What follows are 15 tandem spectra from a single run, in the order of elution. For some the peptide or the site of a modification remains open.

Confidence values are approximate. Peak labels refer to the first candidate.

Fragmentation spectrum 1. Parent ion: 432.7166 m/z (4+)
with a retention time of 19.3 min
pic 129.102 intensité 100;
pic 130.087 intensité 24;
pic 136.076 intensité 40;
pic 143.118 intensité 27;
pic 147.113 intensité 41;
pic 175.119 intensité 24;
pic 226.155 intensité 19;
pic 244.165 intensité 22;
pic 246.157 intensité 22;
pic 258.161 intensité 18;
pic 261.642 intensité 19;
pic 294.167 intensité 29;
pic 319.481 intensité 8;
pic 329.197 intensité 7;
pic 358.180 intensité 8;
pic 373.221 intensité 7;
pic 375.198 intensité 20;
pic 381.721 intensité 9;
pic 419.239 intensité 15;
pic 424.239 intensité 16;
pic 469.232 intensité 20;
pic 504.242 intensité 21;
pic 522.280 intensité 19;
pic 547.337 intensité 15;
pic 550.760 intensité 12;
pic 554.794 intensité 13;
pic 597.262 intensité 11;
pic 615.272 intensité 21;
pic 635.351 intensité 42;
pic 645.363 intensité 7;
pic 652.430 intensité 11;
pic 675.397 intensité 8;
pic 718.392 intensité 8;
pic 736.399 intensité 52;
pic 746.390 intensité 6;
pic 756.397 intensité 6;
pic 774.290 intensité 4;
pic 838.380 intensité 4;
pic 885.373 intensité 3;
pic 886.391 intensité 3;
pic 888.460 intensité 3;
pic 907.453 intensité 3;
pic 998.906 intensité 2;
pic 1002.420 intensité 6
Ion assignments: no assignments
Best hit: unknown

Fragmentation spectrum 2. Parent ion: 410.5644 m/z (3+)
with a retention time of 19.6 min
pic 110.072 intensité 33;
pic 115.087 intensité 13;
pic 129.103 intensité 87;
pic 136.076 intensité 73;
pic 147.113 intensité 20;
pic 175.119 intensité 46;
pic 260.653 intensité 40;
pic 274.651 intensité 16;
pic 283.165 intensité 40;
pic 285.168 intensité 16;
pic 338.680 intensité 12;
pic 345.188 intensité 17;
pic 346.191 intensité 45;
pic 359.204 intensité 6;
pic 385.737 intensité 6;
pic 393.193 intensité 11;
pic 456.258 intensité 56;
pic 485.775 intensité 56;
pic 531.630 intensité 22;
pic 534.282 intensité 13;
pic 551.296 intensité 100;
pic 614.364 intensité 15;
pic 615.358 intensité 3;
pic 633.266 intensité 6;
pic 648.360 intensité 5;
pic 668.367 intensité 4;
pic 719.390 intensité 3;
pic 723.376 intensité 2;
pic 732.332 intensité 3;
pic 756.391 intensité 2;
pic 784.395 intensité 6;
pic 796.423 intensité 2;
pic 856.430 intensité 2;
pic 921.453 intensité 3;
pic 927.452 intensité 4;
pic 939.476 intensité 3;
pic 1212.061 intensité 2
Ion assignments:
* 175.119 = y1+
* 385.737 = y7++
* 485.775 = y9++
* 551.296 = y10++
* 614.364 = y6+
* 796.423 = b7-H2O+
Best hit: KMAERPTAVAR - 95%
Share of listed intensity explained: 29%; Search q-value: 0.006; From protein: Anillin (Anln, Q8K298); Residues: 22-32; Species: Mus musculus

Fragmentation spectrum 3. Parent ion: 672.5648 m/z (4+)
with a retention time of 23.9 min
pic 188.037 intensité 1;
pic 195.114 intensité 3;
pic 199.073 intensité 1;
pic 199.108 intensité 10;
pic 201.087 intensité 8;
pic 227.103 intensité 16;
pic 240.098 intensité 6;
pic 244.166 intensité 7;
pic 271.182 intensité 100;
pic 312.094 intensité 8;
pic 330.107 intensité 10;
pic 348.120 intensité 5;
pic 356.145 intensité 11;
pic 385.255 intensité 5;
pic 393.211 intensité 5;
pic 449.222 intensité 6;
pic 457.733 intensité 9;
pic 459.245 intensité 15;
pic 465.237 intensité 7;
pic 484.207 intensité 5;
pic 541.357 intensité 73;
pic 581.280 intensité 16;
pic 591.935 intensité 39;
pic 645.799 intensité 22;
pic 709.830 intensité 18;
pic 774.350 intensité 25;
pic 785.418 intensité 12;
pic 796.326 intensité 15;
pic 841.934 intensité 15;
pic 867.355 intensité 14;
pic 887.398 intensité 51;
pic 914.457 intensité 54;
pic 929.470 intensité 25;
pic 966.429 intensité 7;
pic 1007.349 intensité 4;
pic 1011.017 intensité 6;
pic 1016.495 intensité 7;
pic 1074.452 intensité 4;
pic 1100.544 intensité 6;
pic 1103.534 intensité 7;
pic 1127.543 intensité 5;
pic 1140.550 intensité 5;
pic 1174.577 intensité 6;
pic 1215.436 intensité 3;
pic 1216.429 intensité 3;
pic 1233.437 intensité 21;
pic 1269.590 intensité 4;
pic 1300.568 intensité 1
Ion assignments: no assignments
Best hit: no reliable match

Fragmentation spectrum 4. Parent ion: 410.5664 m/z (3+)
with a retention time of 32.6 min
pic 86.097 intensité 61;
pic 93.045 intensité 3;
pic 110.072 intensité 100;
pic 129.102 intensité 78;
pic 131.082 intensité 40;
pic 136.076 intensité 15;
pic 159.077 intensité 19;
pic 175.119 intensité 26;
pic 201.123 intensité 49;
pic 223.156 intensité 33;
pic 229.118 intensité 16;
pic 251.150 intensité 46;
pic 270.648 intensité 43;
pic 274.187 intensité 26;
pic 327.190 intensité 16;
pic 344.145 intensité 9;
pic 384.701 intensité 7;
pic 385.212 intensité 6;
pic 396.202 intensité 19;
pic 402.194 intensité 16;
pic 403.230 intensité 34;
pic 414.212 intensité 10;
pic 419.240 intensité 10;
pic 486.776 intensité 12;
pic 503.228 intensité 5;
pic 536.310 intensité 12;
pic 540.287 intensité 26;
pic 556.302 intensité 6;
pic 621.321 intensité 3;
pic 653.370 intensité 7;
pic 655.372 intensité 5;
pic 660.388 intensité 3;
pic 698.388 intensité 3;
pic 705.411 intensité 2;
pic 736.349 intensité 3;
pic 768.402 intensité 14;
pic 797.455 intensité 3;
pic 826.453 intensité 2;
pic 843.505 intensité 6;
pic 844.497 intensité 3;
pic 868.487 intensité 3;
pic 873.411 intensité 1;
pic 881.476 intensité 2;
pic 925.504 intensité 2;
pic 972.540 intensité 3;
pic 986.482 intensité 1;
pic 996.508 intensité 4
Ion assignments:
* 86.097 = immonium L/I
* 175.119 = y1+
* 486.776 = y8++
* 843.505 = y7+
* 972.540 = y8+
Best hit: KEELTLNNIR - 30%; alternatively something else - 70%
Looks chimeric with: HLYTKDIDIHEVR [z=4] - b2+ 251.150, y2+ 274.187, y3+ 403.230, b3+ 414.212, y4+ 540.287, y5+ 653.370, y6+ 768.402, y8+ 996.508

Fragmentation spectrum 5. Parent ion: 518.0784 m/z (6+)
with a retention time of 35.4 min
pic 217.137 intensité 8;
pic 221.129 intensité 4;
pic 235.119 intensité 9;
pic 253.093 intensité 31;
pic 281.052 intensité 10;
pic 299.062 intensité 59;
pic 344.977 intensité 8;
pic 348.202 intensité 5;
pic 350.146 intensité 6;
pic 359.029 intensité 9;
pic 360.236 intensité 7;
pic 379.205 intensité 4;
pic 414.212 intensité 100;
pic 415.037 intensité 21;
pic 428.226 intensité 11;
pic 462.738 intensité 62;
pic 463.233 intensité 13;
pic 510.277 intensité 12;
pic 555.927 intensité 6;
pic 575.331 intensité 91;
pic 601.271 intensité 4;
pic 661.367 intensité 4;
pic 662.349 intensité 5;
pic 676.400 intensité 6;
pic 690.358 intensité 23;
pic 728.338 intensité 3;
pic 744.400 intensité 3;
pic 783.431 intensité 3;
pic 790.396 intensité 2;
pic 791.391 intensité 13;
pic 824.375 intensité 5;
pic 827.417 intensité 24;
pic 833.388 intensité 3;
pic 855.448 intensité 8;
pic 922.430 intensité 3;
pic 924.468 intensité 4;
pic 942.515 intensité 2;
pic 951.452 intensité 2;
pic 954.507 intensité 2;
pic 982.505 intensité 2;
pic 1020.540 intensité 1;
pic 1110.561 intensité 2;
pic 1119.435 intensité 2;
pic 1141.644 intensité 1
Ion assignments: no assignments
Best hit: none found

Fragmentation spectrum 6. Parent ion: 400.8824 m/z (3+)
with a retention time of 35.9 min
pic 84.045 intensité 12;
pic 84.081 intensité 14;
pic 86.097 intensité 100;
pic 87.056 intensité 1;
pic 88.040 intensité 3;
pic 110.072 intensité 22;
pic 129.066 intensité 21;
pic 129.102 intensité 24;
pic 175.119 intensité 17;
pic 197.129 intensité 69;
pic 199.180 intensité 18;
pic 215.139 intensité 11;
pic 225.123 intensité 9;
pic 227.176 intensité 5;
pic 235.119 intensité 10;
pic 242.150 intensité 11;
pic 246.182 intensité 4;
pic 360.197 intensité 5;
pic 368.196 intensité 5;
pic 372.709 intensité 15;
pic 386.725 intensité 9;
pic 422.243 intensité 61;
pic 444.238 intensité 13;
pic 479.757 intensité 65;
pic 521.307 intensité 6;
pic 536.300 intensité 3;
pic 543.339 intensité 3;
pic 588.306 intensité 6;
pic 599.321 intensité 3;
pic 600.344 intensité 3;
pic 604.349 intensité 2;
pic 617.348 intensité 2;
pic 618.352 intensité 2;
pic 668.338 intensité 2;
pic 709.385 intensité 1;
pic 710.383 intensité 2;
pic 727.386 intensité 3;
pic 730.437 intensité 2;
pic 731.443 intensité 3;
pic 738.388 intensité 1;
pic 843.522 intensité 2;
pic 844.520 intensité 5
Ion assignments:
* 84.045 = immonium E-H2O
* 86.097 = immonium L/I
* 87.056 = immonium N
* 88.040 = immonium D
* 215.139 = a2+
* 225.123 = b2-H2O+
* 360.197 = y3+
* 372.709 = y6++
* 422.243 = y7++
* 479.757 = y8++
* 536.300 = y9++
* 588.306 = y5+
* 709.385 = b6-NH3+
* 727.386 = y6-NH3+
Best hit: EIDVRIDRNA - 50%; alternatively EIDVRLDRNA - 50%
The sequence fits with Ile and with Leu.

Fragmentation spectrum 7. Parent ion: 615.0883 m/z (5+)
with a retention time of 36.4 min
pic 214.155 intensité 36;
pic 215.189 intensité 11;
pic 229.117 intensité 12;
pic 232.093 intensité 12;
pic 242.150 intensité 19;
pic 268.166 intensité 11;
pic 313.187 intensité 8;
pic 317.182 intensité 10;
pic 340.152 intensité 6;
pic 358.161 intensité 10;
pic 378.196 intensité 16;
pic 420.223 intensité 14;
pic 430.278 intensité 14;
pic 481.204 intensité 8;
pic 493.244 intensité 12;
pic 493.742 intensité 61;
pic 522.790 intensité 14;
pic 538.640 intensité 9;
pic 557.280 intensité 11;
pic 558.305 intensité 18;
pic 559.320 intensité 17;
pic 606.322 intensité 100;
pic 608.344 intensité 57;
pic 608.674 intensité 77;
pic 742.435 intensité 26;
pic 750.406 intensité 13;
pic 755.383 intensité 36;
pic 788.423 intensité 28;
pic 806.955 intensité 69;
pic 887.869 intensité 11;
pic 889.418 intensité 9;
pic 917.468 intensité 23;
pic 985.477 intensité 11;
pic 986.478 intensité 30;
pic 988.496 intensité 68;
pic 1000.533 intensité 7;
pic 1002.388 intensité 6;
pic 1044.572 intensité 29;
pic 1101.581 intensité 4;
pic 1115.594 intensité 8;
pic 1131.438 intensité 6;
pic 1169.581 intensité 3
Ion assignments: no assignments
Best hit: unassigned
A peptide near this m/z would explain some peaks: QLAEQTEALAR [z=2] - b2+ 242.150, b3+ 313.187, y4+ 430.278, y5+ 559.320, y7+ 788.423, y8+ 917.468

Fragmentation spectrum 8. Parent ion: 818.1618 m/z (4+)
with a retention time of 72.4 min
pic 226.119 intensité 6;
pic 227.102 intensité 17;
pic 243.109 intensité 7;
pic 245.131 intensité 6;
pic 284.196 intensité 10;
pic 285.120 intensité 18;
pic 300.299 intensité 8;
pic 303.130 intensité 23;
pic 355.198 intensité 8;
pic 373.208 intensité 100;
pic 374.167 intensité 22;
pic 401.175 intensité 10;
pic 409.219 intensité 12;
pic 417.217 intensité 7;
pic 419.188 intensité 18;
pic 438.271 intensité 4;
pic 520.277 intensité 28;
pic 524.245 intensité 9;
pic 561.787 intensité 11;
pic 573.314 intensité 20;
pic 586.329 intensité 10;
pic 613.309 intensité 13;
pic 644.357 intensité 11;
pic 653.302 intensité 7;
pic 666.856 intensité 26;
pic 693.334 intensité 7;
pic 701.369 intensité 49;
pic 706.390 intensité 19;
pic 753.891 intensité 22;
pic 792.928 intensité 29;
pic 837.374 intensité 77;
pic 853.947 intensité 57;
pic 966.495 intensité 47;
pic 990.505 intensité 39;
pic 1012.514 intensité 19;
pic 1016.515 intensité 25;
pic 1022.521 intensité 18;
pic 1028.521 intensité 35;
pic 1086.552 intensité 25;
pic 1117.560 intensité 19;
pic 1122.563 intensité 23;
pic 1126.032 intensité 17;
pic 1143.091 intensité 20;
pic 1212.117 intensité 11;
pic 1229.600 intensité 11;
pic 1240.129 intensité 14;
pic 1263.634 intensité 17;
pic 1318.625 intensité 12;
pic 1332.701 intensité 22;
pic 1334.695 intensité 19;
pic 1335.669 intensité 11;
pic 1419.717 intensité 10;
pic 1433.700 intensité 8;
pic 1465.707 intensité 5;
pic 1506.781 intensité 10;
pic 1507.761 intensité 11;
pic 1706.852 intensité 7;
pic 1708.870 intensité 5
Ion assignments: no assignments
Best hit: unknown

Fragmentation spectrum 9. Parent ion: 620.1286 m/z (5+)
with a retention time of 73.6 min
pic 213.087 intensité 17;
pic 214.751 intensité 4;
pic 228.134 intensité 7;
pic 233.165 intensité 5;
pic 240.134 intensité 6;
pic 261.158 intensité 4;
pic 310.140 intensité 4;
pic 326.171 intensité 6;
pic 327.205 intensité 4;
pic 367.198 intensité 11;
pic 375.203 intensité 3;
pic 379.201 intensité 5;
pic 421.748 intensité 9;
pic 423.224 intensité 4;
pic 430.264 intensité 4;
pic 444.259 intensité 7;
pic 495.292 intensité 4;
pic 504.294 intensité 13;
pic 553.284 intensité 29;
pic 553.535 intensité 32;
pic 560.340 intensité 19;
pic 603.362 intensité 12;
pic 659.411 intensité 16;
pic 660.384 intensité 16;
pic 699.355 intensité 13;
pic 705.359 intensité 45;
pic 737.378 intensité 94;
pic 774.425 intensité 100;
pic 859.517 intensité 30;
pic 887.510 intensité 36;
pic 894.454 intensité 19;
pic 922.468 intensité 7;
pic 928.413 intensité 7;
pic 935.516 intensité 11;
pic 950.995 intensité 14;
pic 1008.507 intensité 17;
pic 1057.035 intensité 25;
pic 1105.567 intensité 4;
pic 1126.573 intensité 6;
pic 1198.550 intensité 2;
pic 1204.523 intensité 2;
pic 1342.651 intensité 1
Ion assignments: no assignments
Best hit: no reliable match

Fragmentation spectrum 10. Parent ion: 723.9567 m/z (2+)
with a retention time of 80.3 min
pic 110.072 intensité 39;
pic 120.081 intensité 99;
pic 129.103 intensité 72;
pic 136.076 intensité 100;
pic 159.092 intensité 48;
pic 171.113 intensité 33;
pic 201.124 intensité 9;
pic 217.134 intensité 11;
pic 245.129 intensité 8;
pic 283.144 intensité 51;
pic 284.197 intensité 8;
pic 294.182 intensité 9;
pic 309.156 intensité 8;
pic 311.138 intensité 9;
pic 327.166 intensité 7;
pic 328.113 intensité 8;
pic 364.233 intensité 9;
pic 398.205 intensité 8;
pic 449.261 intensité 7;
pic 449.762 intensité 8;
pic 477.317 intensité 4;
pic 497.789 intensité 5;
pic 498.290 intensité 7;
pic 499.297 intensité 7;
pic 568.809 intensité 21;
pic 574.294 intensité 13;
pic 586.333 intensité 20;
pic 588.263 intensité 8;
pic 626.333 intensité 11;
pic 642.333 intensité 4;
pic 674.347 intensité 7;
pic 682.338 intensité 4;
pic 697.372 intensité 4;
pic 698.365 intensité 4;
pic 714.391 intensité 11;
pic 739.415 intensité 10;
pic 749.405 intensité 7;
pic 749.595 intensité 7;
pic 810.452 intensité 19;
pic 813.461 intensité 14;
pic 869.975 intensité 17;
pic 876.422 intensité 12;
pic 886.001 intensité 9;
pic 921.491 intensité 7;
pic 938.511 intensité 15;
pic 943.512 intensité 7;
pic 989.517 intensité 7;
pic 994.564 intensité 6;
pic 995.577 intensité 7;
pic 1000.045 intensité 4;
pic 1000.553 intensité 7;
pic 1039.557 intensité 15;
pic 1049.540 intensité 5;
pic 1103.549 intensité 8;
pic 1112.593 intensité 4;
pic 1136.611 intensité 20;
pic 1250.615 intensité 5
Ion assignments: no assignments
Best hit: no confident match

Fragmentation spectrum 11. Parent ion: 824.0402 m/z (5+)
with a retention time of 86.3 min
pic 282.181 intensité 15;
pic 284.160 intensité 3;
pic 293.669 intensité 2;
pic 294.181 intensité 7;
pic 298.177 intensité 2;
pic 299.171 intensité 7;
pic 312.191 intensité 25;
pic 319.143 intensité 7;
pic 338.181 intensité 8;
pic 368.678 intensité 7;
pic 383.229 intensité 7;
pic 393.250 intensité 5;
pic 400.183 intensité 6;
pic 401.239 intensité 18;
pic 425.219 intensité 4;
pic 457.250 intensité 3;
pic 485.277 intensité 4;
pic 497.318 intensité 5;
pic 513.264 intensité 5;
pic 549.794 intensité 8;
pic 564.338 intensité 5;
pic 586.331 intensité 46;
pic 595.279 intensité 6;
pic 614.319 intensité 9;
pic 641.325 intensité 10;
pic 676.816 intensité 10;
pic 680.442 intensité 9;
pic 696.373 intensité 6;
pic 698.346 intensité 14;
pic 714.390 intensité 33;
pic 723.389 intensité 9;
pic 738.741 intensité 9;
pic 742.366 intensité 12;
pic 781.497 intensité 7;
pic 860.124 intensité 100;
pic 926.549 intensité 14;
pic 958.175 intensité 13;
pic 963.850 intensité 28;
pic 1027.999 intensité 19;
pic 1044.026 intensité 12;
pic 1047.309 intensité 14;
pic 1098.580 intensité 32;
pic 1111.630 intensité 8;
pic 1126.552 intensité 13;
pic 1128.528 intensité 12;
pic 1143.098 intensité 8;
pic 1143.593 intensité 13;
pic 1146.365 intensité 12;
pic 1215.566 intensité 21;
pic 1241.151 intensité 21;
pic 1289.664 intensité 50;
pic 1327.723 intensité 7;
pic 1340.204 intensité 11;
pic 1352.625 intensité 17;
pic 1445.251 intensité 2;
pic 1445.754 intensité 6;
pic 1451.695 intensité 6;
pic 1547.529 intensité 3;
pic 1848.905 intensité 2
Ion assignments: no assignments
Best hit: no reliable match

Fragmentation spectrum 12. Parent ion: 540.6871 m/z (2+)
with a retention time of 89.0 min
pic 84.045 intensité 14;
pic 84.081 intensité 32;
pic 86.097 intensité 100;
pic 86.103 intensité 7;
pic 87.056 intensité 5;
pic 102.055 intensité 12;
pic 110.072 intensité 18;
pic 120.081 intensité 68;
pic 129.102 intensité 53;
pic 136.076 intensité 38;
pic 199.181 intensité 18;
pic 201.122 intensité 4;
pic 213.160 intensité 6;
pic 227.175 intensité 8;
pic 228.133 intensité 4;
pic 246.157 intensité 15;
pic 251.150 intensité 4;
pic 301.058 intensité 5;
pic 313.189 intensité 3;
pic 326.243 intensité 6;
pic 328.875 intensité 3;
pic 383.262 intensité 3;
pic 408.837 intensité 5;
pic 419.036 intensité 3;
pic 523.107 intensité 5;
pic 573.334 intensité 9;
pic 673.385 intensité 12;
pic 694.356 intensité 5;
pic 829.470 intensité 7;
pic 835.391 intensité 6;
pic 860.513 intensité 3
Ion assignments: no assignments
Best hit: unknown

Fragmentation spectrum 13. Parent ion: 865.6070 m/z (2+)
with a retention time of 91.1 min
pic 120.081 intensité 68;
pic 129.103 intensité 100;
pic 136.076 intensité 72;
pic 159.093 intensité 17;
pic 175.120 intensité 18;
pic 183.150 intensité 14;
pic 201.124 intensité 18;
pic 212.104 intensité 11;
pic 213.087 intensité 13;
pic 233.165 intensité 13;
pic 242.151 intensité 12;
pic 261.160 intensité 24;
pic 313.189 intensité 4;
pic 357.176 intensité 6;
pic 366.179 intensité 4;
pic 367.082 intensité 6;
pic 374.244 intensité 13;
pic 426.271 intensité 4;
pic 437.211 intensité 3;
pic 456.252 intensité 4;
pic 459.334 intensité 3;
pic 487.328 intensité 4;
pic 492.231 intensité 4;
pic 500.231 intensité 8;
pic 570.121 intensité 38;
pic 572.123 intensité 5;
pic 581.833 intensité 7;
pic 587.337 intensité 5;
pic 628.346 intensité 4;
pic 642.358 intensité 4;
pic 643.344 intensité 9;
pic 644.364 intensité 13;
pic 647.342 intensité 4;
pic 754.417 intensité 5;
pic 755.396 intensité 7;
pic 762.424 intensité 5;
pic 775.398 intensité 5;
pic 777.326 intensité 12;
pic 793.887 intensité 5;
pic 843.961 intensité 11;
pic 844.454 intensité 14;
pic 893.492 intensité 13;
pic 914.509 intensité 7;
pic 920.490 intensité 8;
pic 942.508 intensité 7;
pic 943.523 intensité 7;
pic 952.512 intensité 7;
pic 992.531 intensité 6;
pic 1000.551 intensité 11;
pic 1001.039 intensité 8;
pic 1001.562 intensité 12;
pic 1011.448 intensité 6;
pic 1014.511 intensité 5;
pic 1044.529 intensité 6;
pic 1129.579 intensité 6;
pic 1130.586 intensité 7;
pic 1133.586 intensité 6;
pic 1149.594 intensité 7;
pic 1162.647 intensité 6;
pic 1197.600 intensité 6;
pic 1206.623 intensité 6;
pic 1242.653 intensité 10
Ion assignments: no assignments
Best hit: unidentified

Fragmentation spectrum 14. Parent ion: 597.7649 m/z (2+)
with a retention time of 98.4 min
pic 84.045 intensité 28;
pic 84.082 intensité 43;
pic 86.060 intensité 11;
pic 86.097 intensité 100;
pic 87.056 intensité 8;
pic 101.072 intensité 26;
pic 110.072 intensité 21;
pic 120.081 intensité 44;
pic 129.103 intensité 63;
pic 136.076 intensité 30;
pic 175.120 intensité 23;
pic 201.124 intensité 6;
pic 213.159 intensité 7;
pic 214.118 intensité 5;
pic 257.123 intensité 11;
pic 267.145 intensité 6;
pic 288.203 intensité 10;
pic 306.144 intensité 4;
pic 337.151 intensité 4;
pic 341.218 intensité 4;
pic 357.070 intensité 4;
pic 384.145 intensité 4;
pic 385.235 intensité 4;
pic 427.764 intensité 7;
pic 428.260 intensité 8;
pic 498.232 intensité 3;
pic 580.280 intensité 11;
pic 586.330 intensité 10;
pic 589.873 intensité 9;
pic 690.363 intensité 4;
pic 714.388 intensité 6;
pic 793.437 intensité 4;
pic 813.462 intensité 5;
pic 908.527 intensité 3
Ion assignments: no assignments
Best hit: not identified

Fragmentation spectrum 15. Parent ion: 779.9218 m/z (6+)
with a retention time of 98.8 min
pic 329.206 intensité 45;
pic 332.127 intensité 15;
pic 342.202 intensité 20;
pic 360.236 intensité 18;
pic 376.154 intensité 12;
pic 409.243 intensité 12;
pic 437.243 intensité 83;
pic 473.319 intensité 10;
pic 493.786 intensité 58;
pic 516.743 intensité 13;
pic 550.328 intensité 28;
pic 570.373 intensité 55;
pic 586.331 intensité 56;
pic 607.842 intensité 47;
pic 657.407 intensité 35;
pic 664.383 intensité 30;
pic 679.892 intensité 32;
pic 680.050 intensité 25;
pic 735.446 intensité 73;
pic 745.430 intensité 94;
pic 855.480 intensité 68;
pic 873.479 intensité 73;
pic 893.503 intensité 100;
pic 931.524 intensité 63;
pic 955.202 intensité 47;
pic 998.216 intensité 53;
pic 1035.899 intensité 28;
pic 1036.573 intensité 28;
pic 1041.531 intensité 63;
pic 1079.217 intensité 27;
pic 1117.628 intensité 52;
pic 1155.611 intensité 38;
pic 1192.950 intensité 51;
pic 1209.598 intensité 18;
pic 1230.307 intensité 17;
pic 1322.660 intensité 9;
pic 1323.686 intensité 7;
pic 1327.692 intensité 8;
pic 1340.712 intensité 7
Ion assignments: no assignments
Best hit: no confident match

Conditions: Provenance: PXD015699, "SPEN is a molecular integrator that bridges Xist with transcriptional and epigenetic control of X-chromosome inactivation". This one is from Mus musculus. The sample was digested using trypsin. Data were collected with HCD fragmentation on Q Exactive HF-X.